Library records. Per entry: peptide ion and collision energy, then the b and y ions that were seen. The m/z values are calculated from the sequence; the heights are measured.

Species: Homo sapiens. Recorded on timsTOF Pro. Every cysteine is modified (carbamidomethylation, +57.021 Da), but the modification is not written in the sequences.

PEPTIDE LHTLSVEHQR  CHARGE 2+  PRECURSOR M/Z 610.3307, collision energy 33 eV
251.150:49 b2, 352.198:40 b3, 440.236:40 y3, 569.279:15 y4, 755.379:100 y6,
780.425:25 b7, 868.464:56 y7, 969.511:49 y8

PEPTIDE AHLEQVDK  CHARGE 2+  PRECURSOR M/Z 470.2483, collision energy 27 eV
209.103:86 b2, 262.140:76 y2, 361.208:95 y3, 451.230:67 b4, 489.267:73 y4,
579.289:87 b5, 618.309:100 y5, 678.357:50 b6, 731.393:97 y6, 793.384:43 b7

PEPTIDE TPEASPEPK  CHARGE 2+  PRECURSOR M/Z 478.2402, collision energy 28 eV
244.166:47 y2, 399.187:22 b4, 470.261:100 y4, 486.219:30 b5, 557.293:18 y5,
583.272:15 b6, 628.330:36 y6, 712.315:24 b7, 757.373:31 y7, 854.425:52 y8

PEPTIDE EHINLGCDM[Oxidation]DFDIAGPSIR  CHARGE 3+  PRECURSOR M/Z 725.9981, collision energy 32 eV
375.235:30 y3, 380.193:15 b3, 472.288:33 y4, 494.236:41 b4, 529.309:39 y5,
600.346:100 y6, 601.234:29 b10++, 607.320:37 b5, 664.341:36 b6, 674.768:42 b11++,
713.430:26 y7, 732.282:42 b12++, 788.824:43 b13++, 824.343:28 b14++, 824.372:15 b7,
828.457:72 y8, 841.879:30 y15++, 852.853:31 b15++, 939.399:20 b8, 975.526:26 y9,
1086.434:21 b9, 1090.553:20 y10, 1201.461:21 b10, 1463.557:28 b12

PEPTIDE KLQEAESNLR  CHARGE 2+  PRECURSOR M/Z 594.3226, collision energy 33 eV
370.245:29 b3, 489.278:100 y4, 570.325:38 b5, 618.321:38 y5, 689.358:25 y6,
818.400:42 y7, 900.442:31 b8, 946.459:44 y8, 1059.543:31 y9

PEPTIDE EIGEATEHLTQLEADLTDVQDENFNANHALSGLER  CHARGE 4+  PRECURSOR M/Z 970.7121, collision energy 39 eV
417.246:84 y3, 429.198:74 b4, 541.262:73 b10++, 561.299:59 y5, 605.291:88 b11++,
726.354:91 b13++, 745.420:40 y7, 786.382:100 y14++, 819.386:74 b15++, 867.384:83 b8,
907.924:78 y16++, 957.459:100 y17++, 980.468:96 b9, 996.522:63 y9, 1014.972:93 y18++,
1065.496:68 y19++, 1081.516:50 b10, 1209.575:63 b11, 1215.070:62 y22++, 1219.564:87 b22++,
1276.585:90 b23++, 1279.591:52 y23++, 1322.659:71 b12, 1451.701:46 b13

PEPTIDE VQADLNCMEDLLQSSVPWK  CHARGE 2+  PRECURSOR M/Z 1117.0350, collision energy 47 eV
333.192:34 y2, 430.245:92 y3, 529.313:27 y4, 616.345:17 y5, 641.325:21 b6,
703.377:100 y6, 831.436:41 y7, 944.520:67 y8, 1172.631:20 y10, 1176.466:37 b10,
1301.674:22 y11, 1402.634:16 b12, 1432.714:23 y12, 1592.745:27 y13, 1617.725:31 b14

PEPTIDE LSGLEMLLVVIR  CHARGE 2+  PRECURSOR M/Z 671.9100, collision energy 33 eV
387.271:35 y3, 500.271:72 b5, 599.424:39 y5, 712.508:61 y6, 744.396:100 b7,
843.548:68 y7, 857.480:36 b8, 972.591:59 y8, 1142.697:5 y10

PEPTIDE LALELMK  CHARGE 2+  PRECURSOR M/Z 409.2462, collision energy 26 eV
391.237:65 y3, 427.255:40 b4, 520.280:88 y4, 633.364:84 y5, 704.401:100 y6

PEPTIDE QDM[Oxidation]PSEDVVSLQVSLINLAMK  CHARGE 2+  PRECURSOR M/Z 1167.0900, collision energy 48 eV
349.190:100 y3, 391.128:49 b3, 576.317:41 y5, 689.401:13 y6, 704.256:42 b6,
889.518:37 y8, 918.351:54 b8, 988.586:42 y9, 1017.419:50 b9, 1104.451:36 b10,
1217.535:14 b11, 1229.729:39 y11, 1316.761:50 y12, 1444.662:25 b13

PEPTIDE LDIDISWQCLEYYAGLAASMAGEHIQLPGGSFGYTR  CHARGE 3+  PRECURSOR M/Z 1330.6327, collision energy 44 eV
457.229:100 b4, 730.352:100 y6, 941.448:53 y9, 971.483:67 b8, 1110.547:30 y22++,
1373.650:84 y26++

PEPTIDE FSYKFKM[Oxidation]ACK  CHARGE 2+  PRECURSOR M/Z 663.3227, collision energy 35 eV
235.108:65 b2, 525.216:59 y4, 800.379:100 y6, 928.474:48 y7, 948.465:64 b7,
1091.538:65 y8, 1178.570:56 y9